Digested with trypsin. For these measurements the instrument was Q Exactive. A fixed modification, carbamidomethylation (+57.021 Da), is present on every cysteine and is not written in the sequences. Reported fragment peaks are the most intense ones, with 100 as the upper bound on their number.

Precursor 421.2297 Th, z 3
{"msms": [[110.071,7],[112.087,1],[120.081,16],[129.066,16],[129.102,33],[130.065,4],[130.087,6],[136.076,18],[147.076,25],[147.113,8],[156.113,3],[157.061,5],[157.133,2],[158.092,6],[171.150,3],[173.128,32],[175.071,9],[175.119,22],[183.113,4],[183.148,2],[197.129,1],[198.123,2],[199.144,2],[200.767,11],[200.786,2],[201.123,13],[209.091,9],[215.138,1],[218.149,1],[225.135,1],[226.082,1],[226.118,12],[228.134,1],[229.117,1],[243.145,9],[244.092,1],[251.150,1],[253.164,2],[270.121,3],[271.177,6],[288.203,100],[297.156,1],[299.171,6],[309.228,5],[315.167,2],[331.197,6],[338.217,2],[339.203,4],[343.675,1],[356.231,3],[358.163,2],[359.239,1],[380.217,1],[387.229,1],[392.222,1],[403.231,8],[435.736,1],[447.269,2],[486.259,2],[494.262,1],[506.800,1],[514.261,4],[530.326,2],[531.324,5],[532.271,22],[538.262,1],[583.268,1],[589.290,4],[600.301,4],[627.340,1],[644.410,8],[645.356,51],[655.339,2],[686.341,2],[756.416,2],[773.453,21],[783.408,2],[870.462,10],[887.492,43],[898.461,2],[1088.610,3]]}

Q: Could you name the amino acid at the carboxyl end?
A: It is arginine (R).

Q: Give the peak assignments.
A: 112.087 imm R-NH3, 147.076 a2, 157.061 b2-H2O, 158.092 y1-NH3, 173.128 int SI-CO, 175.071 b2, 175.119 y1, 183.113 int SI-H2O, 201.123 int SI, 228.134 int IN, 229.117 int DL, 243.145 int NK, 244.092 b3-H2O, 271.177 y2-NH3, 288.203 y2, 297.156 int SIN-H2O, 315.167 int SIN, 356.231 int INK, 358.163 int LED, 387.229 y6^2+, 403.231 y3, 435.736 y7-NH3^2+, 486.259 int KLED, 514.261 y4-H2O, 532.271 y4, 600.301 b6-NH3, 627.340 y5-H2O, 645.356 y5, 773.453 y6, 870.462 y7-NH3, 887.492 y7

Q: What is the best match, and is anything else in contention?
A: SSSINKLEDLR
Confidence in the match: very high

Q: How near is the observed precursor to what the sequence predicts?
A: The deviation from the calculated m/z of 421.2297 is -0.1 ppm.